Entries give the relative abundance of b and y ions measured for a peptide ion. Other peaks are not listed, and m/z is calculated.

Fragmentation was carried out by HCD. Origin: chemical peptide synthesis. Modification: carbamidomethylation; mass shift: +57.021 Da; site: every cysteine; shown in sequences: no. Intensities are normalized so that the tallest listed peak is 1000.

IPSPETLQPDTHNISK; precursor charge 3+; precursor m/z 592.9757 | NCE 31
<pre>
911.458:1000 "y8"
740.376:380 "y13^2"
456.233:330 "y8^2"
625.319:310 "b6"
699.378:160 "y6"
211.144:150 "b2"
234.145:140 "y2"
738.403:130 "b7"
350.193:120 "y6^2"
783.892:110 "y14^2"
147.113:100 "y1"
461.272:90 "y4"
598.331:90 "y5"
832.418:90 "y15^2"
814.405:80 "y7"
298.176:70 "b3"
627.328:70 "y11^2"
866.462:70 "b8"
1039.517:60 "y9"
524.271:50 "b5"
691.849:40 "y12^2"
1152.601:40 "y10"
1253.648:40 "y11"
299.669:30 "y5^2"
347.229:30 "y3"
715.849:30 "b13^2"
815.907:20 "b15^2"
</pre>

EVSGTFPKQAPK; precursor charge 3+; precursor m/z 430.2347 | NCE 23
<pre>
530.793:1000 "y10^2"
487.277:280 "y9^2"
408.242:100 "y7^2"
458.766:50 "y8^2"
668.409:50 "y6"
334.708:30 "y6^2"
229.118:20 "b2"
244.166:20 "y2"
580.327:20 "y11^2"
</pre>

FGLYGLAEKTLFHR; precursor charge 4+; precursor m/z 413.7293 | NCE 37
<pre>
673.378:1000 "y5"
175.119:510 "y1"
572.330:460 "y4"
459.246:440 "y3"
801.473:430 "y6"
312.178:270 "y2"
1001.553:260 "y8"
930.516:220 "y7"
205.097:180 "b2"
501.280:170 "y8^2"
586.333:170 "y10^2"
401.240:110 "y6^2"
667.864:70 "y11^2"
557.822:50 "y9^2"
318.181:40 "b3"
465.761:40 "y7^2"
483.273:30 "y12^3"
1114.637:10 "y9"
1171.658:10 "y10"
</pre>

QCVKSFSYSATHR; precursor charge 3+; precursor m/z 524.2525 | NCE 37
<pre>
571.295:1000 "y5"
175.119:470 "y1"
484.263:430 "y4"
734.358:320 "y6"
413.226:310 "y3"
821.390:260 "y7"
207.116:150 "y3^2"
312.178:120 "y2"
1055.490:110 "y9"
286.151:80 "y5^2"
289.096:60 "b2"
388.165:50 "b3"
592.296:50 "y10^2"
968.458:50 "y8"
367.683:40 "y6^2"
242.635:30 "y4^2"
411.199:30 "y7^2"
1183.585:30 "y10"
156.593:20 "y2^2"
</pre>

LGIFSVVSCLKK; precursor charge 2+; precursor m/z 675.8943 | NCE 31
<pre>
920.523:1000 "y8"
1067.592:790 "y9"
734.423:660 "y6"
284.197:430 "b3"
534.299:430 "y9^2"
635.354:400 "y5"
833.491:390 "y7"
619.352:230 "y11^2"
590.842:160 "y10^2"
171.113:110 "b2"
548.323:110 "y4"
147.113:100 "y1"
275.208:100 "y2"
460.765:70 "y8^2"
1237.697:60 "y11"
388.292:50 "y3"
431.265:50 "b4"
417.249:40 "y7^2"
518.297:40 "b5"
617.366:40 "b6"
1180.676:40 "y10"
716.434:30 "b7"
</pre>

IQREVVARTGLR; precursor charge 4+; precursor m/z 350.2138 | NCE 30
<pre>
428.921:1000 "y11^3"
386.743:170 "y7^2"
175.119:110 "y1"
386.235:110 "y10^3"
500.799:110 "y9^2"
436.277:80 "y8^2"
337.209:70 "y6^2"
446.272:60 "y4"
345.224:30 "y3"
555.823:30 "b10^2"
527.294:20 "b4"
288.203:10 "y2"
408.579:10 "b11^3"
</pre>

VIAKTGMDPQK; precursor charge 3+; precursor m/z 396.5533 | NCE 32
<pre>
372.224:1000 "y3"
776.361:550 "y7"
675.313:220 "y6"
147.113:110 "y1"
452.731:90 "y8^2"
488.250:90 "y9^2"
213.160:70 "b2"
275.171:70 "y2"
487.251:70 "y4"
904.456:70 "y8"
544.792:40 "y10^2"
975.493:40 "y9"
244.129:30 "y4^2"
618.292:30 "y5"
186.616:10 "y3^2"
</pre>

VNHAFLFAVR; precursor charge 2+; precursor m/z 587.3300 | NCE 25
<pre>
480.774:1000 "y8^2"
752.445:450 "y6"
823.482:450 "y7"
537.796:300 "y9^2"
351.178:240 "b3"
422.215:170 "b4"
960.541:160 "y8"
605.377:140 "y5"
492.293:90 "y4"
569.283:70 "b5"
214.119:60 "b2"
175.119:50 "y1"
682.367:50 "b6"
345.224:40 "y3"
999.541:30 "b9"
829.436:20 "b7"
900.473:20 "b8"
274.187:10 "y2"
</pre>